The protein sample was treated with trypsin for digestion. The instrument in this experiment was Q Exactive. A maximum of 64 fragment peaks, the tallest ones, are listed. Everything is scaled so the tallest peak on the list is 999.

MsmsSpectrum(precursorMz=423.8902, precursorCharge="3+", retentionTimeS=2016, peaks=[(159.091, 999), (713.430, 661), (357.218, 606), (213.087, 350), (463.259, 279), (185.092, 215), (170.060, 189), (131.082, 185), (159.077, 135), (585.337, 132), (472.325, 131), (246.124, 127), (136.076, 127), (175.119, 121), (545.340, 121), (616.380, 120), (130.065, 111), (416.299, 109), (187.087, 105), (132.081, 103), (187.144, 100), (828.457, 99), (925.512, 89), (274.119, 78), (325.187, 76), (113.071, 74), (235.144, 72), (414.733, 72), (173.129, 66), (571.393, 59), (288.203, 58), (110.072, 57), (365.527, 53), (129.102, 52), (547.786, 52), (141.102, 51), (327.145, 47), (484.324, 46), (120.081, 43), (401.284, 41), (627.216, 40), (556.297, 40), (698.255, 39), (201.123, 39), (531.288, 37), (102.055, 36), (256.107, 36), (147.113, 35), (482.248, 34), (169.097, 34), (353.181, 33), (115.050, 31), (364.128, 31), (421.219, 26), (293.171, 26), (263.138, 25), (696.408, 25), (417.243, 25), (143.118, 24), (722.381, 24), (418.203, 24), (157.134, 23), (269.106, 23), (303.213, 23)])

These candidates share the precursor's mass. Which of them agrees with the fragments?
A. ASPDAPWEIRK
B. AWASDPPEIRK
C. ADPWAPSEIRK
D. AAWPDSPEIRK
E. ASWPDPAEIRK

E, ASWPDPAEIRK. Matched b and y ion counts: 8 for A, 4 for B, 4 for C, 4 for D and 13 for E.

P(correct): 0.99
Fragment annotation: 147.113 is y1 +K; 303.213 is y2 +R; 416.299 is y3 +I; 545.340 is y4 +E; 616.380 is y5 +A; 713.430 is y6 +P; 357.218 is y6++; 828.457 is y7 +D; 414.733 is y7++; 925.512 is y8 +P; 463.259 is y8++; 556.297 is y9++ +W; 159.077 is b2 +AS; 129.102 is y1-H2O; 696.408 is y6-NH3; 547.786 is y9-NH3++; 327.145 is b3-H2O; 131.082 is a2; 141.102 is internal-PA-CO; 169.097 is internal-PA; 185.092 is internal-PD-CO; 213.087 is internal-PD; 246.124 is internal-SW-CO; 256.107 is internal-SW-H2O; 274.119 is internal-SW; 102.055 is imm(E); 159.091 is imm(W)
Further peaks fit a co-eluting peptide: MHDNEAVALLR (3+), giving 175.119 is y1; 269.106 is b2; 288.203 is y2; 401.284 is y3; 472.325 is y4; 571.393 is y5; 627.216 is b5; 698.255 is b6